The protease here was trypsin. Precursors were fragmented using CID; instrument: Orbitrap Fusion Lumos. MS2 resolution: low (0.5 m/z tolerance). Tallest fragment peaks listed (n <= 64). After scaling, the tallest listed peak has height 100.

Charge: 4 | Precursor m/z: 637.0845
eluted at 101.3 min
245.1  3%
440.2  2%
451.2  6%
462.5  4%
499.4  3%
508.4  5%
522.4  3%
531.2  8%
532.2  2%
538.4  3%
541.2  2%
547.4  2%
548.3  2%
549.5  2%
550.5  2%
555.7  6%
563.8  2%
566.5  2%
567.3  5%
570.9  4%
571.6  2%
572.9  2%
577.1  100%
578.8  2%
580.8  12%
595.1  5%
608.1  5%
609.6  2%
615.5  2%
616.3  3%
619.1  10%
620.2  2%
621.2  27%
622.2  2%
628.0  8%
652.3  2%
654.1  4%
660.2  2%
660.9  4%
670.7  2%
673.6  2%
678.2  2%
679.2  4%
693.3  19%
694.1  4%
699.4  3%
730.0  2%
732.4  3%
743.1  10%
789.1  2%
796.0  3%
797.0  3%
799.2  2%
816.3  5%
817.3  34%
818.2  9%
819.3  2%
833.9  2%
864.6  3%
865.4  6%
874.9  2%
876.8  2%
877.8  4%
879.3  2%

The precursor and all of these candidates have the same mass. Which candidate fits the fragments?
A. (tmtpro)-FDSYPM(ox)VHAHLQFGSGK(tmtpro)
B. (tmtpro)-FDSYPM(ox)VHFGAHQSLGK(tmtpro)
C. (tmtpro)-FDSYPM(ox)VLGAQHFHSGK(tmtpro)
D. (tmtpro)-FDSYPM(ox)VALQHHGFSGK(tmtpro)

(tmtpro)-FDSYPM(ox)VLGAQHFHSGK(tmtpro), labeled C. Counting the matched b and y ions gives 16 for A, 16 for B, 21 for C and 15 for D.

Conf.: 99%
What each peak is: 451.2 = y(1), 567.3 = b(2), 577.1 = y(13)(3+), 580.8 = b(7)(2+), 595.1 = y(3), 654.1 = b(3), 693.3 = y(10)(2+), 732.4 = y(4), 743.1 = y(11)(2+), 799.2 = b(4)-H2O, 816.3 = y(12)(2+), 817.3 = b(4), 818.2 = b(4)+i, 833.9 = b(12)(2+)